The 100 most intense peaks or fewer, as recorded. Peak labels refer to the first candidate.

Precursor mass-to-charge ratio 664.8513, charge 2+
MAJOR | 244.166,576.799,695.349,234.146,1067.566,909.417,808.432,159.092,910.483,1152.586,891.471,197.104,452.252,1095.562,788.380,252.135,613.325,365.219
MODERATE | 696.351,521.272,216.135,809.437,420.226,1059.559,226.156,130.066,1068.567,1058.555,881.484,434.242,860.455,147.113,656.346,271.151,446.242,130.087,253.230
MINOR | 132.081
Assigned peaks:
y_1-NH3 130.087
y_1 147.113
imm W 159.092
y_2-H2O 216.135
y_2 234.146
b_2 271.151
y_3 420.226
b_8-H2O²⁺ 446.242
y_4 521.272
parent-NH3²⁺ 656.346
b_6 695.349
b_6 M+1 696.351
b_7 808.432
b_7 M+1 809.437
y_7 860.455
b_8-H2O 891.471
y_9 1058.555
y_9 M+1 1059.559
a_9 1067.566
a_9 M+1 1068.567
b_9 1095.562
Matches:
* (+57.02)-GRPTPEITWSK, 0.70
Precursor neutral mass: 1327.688 Da

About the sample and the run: Sample species: Mus musculus. Recorded for this sample: material: soleus muscle fiber sarcoplasm, laser-microdissected; extract: tryptic digest. The peptides come from proteins digested with trypsin. The instrument in this experiment was Q Exactive.